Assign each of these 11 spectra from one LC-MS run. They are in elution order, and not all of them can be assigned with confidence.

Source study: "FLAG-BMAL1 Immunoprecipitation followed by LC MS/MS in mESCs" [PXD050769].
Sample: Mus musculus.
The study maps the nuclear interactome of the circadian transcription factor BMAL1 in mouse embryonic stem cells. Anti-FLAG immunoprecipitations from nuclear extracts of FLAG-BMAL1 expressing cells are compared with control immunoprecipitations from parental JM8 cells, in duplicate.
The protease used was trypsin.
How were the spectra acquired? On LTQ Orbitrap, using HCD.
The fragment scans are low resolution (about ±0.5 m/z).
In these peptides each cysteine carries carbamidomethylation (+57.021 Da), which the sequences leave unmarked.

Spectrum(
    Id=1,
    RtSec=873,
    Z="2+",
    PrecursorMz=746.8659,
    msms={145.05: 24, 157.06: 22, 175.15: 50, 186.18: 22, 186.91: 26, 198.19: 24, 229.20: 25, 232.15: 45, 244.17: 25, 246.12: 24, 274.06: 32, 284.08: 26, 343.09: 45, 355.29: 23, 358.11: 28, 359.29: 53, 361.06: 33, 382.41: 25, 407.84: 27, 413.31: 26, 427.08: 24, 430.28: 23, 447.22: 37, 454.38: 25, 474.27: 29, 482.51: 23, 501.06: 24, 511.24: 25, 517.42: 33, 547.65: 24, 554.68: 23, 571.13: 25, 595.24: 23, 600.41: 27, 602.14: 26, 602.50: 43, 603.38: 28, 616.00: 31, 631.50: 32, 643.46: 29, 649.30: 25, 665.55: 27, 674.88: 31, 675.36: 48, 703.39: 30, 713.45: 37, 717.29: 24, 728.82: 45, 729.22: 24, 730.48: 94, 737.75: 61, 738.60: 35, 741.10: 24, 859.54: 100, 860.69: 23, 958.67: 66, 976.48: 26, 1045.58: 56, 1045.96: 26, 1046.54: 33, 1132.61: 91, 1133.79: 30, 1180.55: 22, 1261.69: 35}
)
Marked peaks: 145.05 -> b2, 157.06 -> y1-H2O, 175.15 -> y1, 229.20 -> y2-NH3, 232.15 -> b3, 246.12 -> y2, 343.09 -> b4-H2O, 359.29 -> y3, 361.06 -> b4, 430.28 -> b5-H2O or y7^2, 474.27 -> y4, 602.50 -> y5, 631.50 -> y11^2, 674.88 -> y12^2, 703.39 -> y13^2, 713.45 -> y6-NH3, 730.48 -> y6, 737.75 -> p-H2O^2, 859.54 -> y7, 860.69 -> y7 isotope, 958.67 -> y8, 1045.58 -> y9, 1132.61 -> y10, 1133.79 -> y10 isotope, 1261.69 -> y11
Candidate peptides:
1. SGSESSVEQKN[Deamidated]LAR [secure]

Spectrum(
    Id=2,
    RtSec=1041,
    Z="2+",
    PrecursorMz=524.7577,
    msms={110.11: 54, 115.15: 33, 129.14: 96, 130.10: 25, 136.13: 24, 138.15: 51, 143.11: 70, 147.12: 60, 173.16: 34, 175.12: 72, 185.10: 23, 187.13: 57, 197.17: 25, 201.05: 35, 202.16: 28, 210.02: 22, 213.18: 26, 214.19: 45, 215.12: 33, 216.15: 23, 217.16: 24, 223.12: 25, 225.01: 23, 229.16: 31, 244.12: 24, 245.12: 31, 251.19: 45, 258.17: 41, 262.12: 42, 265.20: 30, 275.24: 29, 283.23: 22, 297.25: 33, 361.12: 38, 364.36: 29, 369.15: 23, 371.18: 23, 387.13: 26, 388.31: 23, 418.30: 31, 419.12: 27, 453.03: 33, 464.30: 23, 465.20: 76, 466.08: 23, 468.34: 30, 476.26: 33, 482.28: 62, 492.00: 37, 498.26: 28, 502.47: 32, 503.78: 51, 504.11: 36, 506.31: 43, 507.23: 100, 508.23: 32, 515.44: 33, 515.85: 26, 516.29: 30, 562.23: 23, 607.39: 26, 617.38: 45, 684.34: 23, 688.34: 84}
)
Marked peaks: 115.15 -> a2, 129.14 -> y1-H2O, 143.11 -> b2, 147.12 -> y1, 214.19 -> b3, 275.24 -> y2, 361.12 -> b4, 388.31 -> y3, 418.30 -> y7^2, 515.85 -> p-H2O^2, 617.38 -> y5, 688.34 -> y6
Candidate peptides:
1. AAAM[Oxidation]AN[Deamidated]NLQK [uncertain]
2. AAAM[Oxidation]ANN[Deamidated]LQK [uncertain]
Localization is not certain.

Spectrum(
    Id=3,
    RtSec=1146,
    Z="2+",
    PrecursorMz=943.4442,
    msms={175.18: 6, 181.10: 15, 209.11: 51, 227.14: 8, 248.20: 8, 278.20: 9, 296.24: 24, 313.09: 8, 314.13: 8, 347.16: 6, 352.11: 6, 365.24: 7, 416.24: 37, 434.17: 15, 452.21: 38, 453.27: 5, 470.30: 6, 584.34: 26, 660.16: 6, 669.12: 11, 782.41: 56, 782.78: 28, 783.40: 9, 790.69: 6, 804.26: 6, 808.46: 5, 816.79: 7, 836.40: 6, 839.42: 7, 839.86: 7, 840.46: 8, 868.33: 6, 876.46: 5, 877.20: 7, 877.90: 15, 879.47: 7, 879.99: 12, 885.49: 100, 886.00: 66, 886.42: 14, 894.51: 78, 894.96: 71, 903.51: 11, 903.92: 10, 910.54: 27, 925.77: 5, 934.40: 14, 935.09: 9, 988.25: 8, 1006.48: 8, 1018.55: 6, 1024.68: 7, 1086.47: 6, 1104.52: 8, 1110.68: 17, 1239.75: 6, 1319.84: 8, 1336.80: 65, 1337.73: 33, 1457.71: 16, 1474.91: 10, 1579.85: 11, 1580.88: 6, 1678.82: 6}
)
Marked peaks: 175.18 -> y1, 181.10 -> a2, 209.11 -> b2, 278.20 -> b3-H2O, 296.24 -> b3, 365.24 -> b4-H2O, 416.24 -> y4, 452.21 -> b5-H3PO4, 453.27 -> b5-H3PO4 isotope, 470.30 -> y5-NH3, 584.34 -> y6, 669.12 -> y13^2, 782.41 -> y8, 790.69 -> y16-H3PO4^2, 839.42 -> y16^2, 894.51 -> p-H3PO4^2, 910.54 -> y9, 934.40 -> p-H2O^2, 1006.48 -> b10-H3PO4, 1086.47 -> b10-H2O, 1104.52 -> b10, 1110.68 -> y11, 1239.75 -> y12, 1319.84 -> y13-NH3, 1336.80 -> y13, 1337.73 -> y13 isotope, 1579.85 -> y16-H3PO4, 1580.88 -> y16-H3PO4 isotope
Candidate peptides:
1. HASSS[Phospho]PESLKPTPAPGSR [probable]
2. HASS[Phospho]SPESLKPTPAPGSR [outside chance]
Localization is not certain.

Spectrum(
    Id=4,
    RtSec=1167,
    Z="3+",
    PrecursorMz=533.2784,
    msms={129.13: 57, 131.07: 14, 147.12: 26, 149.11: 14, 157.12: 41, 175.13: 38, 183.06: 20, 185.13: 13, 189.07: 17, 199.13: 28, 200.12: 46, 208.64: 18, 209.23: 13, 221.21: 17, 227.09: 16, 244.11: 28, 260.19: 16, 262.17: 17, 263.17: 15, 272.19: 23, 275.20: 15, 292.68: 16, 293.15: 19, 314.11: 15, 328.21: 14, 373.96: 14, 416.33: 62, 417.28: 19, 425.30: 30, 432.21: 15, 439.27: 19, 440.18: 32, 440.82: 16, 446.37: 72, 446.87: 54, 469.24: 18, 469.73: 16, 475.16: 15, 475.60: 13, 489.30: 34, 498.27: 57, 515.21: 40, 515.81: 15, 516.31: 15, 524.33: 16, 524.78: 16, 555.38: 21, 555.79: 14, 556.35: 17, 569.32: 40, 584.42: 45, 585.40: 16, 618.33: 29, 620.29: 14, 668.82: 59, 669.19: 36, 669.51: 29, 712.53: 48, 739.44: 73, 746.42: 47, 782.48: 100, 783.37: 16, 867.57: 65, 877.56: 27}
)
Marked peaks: 147.12 -> a2, 157.12 -> y1-H2O or b2-H2O, 175.13 -> y1 or b2, 208.64 -> y4^2, 262.17 -> y2 or b3, 292.68 -> y6^2, 416.33 -> y4, 417.28 -> y4 isotope, 446.37 -> y13^3, 555.79 -> y11^2, 584.42 -> y6, 585.40 -> y6 isotope, 668.82 -> y13^2 or b14^2, 712.53 -> b15^2 or y14^2, 782.48 -> y8, 783.37 -> y8 isotope
Candidate peptides:
1. SSSPESLKPTPAPGSR [secure]

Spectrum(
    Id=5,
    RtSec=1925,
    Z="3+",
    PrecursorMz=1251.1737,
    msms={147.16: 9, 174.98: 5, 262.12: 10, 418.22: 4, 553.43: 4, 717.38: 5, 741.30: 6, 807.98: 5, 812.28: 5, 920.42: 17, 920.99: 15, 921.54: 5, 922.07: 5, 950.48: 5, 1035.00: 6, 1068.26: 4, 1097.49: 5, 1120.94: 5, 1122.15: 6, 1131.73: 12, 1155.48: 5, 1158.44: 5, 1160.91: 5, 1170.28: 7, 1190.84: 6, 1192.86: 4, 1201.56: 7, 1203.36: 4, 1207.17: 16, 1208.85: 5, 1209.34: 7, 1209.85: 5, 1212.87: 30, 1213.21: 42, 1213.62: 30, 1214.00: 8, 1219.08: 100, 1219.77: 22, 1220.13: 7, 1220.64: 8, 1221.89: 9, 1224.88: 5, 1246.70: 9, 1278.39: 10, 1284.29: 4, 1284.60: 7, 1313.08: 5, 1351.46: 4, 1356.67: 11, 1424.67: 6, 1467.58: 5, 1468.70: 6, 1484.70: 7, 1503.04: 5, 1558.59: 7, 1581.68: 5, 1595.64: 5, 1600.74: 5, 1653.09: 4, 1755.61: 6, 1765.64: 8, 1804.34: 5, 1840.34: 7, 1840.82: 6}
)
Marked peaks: 147.16 -> y1, 174.98 -> b2, 262.12 -> y2 or b3, 418.22 -> b5-H3PO4, 553.43 -> y5, 741.30 -> y7, 920.42 -> y16^2, 1120.94 -> b21-H3PO4^2, 1122.15 -> y19-H2O^2, 1155.48 -> y10, 1221.89 -> y21-H2O^2 or y21-NH3^2, 1284.60 -> y11, 1484.70 -> y13, 1595.64 -> y14-H2O
Candidate peptides:
1. SSSSS[Phospho]SQSSHSYKAEEYPEEAEEREESTSGFDK [outside chance]
2. SSSSSSQSSHS[Phospho]YKAEEYPEEAEEREESTSGFDK [outside chance]
3. SSSSSS[Phospho]QSSHSYKAEEYPEEAEEREESTSGFDK [outside chance]
4. SSSSSSQSS[Phospho]HSYKAEEYPEEAEEREESTSGFDK [outside chance]
Localization is not certain.

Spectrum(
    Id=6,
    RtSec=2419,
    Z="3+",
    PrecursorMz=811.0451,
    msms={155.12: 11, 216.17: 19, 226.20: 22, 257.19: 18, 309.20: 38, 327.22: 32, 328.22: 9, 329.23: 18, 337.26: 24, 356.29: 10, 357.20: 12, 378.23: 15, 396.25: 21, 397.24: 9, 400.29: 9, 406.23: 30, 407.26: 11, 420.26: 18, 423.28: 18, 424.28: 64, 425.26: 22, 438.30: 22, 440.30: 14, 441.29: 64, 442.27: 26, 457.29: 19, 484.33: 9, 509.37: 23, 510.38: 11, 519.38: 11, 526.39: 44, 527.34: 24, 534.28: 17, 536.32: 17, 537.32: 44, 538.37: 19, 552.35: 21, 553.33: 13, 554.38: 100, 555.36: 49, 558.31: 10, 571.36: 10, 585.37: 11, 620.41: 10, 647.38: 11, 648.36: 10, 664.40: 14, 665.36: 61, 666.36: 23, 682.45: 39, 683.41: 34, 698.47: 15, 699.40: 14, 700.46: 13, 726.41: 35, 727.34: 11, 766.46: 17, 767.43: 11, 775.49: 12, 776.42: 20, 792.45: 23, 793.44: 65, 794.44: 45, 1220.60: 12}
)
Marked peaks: 226.20 -> y2-H2O, 329.23 -> b3, 400.29 -> b4, 457.29 -> b5, 558.31 -> b6, 726.41 -> b8, 727.34 -> b8 isotope, 1220.60 -> y12
Candidate peptides:
1. GRDAGTPAPMQEGN[Deamidated]GTTAIMETPK [outside chance]

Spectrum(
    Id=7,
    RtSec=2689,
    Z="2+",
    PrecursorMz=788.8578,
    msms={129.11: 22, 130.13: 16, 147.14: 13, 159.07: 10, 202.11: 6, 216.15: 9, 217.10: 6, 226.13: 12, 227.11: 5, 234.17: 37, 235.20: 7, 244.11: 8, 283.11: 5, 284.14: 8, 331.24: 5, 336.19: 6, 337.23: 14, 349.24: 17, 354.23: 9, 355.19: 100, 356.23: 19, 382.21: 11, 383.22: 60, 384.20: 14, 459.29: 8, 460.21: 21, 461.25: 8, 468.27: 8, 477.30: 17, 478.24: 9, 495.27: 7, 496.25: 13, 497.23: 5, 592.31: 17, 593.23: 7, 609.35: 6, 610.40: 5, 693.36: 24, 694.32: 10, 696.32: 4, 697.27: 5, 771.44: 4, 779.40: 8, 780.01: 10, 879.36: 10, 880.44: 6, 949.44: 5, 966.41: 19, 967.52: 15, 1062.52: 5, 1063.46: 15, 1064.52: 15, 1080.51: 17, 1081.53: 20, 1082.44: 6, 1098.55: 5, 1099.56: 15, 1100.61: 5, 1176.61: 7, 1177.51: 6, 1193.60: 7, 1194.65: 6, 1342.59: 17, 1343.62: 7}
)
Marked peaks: no ion series assigned
Candidate peptides: unknown

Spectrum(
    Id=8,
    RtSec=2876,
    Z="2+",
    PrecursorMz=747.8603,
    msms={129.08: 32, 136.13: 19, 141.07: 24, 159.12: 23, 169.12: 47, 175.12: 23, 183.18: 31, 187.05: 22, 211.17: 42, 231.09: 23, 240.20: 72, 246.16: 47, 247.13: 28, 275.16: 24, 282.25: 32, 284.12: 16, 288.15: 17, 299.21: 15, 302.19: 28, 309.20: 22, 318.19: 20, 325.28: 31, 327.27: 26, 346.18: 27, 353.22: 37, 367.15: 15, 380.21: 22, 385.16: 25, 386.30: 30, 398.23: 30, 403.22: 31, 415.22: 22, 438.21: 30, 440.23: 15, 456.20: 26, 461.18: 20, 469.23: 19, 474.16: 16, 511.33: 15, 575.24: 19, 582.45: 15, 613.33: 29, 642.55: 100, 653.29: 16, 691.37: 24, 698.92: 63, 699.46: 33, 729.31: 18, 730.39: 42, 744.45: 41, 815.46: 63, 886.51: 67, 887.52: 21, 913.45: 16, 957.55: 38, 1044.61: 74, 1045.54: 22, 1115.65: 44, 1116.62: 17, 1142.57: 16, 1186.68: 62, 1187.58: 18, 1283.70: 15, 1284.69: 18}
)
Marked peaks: 175.12 -> y1, 183.18 -> a2, 211.17 -> b2, 246.16 -> y2, 282.25 -> b3, 325.28 -> a4, 353.22 -> b4, 386.30 -> y4-H3PO4, 440.23 -> b5, 511.33 -> b6, 582.45 -> b7, 613.33 -> y6-H3PO4, 653.29 -> b8, 691.37 -> y14^2, 698.92 -> p-H3PO4^2, 744.45 -> y7-H3PO4, 815.46 -> y8-H3PO4, 886.51 -> y9-H3PO4, 887.52 -> y9-H3PO4 isotope, 913.45 -> y8, 957.55 -> y10-H3PO4, 1044.61 -> y11-H3PO4, 1045.54 -> y11-H3PO4 isotope, 1115.65 -> y12-H3PO4, 1116.62 -> y12-H3PO4 isotope, 1142.57 -> y11, 1186.68 -> y13-H3PO4, 1187.58 -> y13-H3PO4 isotope, 1283.70 -> y14-H3PO4, 1284.69 -> y13
Candidate peptides:
1. IPAASAAAMNLAS[Phospho]AR [secure]

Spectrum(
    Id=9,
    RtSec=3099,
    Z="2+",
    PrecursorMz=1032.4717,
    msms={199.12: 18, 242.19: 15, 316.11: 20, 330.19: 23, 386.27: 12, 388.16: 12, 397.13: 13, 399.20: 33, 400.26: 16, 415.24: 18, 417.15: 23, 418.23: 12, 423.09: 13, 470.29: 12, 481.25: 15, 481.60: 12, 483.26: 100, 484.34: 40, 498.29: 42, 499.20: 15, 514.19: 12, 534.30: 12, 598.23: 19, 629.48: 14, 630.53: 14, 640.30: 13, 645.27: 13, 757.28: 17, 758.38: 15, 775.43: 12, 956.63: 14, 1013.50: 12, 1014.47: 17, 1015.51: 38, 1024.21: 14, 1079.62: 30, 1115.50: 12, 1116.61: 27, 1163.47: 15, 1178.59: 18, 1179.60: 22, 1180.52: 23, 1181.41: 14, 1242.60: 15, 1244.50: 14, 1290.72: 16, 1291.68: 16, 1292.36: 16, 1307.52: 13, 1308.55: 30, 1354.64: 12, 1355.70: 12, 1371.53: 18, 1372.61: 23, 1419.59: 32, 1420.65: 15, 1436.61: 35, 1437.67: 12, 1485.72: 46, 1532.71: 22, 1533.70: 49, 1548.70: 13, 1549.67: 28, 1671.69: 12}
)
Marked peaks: 199.12 -> b2, 330.19 -> b3, 399.20 -> b4-H2O, 417.15 -> b4, 483.26 -> y5, 484.34 -> y5 isotope, 498.29 -> b5-H2O, 499.20 -> b5-H2O isotope, 598.23 -> y6, 757.28 -> b7, 1015.51 -> a10, 1178.59 -> y12
Candidate peptides:
1. TPMSVLQQTGGSM[Oxidation]MDGPGPR at M+1 [uncertain]
2. TPMSVLQQTGGSMM[Oxidation]DGPGPR at M+1 [outside chance]
Localization is not certain.

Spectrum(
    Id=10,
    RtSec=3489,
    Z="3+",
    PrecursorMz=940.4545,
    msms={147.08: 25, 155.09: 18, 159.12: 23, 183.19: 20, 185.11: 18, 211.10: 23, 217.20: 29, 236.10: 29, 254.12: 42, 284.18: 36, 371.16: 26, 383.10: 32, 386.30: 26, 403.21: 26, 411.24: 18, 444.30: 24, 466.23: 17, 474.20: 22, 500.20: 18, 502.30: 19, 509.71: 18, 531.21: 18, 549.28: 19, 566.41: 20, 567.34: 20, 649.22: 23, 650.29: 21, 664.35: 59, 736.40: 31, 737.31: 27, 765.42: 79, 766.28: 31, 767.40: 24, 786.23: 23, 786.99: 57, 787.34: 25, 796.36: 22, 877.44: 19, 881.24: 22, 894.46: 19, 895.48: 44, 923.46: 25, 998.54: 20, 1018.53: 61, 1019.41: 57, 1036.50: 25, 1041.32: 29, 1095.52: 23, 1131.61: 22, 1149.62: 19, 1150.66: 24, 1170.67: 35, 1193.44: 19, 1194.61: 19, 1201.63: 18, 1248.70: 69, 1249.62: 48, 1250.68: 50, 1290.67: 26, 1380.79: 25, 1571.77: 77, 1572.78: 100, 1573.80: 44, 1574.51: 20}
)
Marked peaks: 147.08 -> y1, 383.10 -> a3 or b7^2, 386.30 -> y3-NH3, 403.21 -> y3, 411.24 -> b3, 502.30 -> y4, 664.35 -> b6, 736.40 -> y6, 765.42 -> b7, 766.28 -> b7 isotope, 786.23 -> y14^2, 877.44 -> y8-NH3, 894.46 -> y8, 1018.53 -> b10-H2O, 1036.50 -> b10, 1131.61 -> b11-H2O, 1149.62 -> b11, 1150.66 -> b22-H2O^2, 1201.63 -> y10, 1248.70 -> b12, 1249.62 -> b12 isotope, 1571.77 -> y14
Candidate peptides:
1. HLCPGVTPSSIVPGESCFSASFVQQK [secure]

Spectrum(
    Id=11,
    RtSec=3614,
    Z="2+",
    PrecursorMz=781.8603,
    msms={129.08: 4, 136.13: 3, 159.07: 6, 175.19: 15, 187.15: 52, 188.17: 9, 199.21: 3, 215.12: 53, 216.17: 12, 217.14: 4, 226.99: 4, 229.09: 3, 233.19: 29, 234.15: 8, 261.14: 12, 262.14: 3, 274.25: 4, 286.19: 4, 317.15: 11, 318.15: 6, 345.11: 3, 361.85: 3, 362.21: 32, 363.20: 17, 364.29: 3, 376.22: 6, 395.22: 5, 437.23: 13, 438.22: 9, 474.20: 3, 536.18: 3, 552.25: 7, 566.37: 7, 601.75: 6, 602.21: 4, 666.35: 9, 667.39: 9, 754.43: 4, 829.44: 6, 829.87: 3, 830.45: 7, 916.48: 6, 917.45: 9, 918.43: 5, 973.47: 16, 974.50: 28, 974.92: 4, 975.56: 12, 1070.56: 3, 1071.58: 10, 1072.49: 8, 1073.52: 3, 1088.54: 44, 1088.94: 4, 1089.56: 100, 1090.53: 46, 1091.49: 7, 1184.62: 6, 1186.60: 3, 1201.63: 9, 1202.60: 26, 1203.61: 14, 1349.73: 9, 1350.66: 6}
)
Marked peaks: 136.13 -> imm Y, 175.19 -> y1, 187.15 -> a2, 215.12 -> b2, 274.25 -> y2, 362.21 -> b3, 437.23 -> y3, 552.25 -> y4, 666.35 -> y5, 829.44 -> y6, 916.48 -> y7, 973.47 -> y8, 1070.56 -> y9-H2O, 1088.54 -> y9, 1184.62 -> y10-NH3, 1201.63 -> y10
Candidate peptides:
1. DVFLN[Deamidated]GSYNDYVR [probable]
2. DVFLNGSYN[Deamidated]DYVR [outside chance]
Localization is not certain.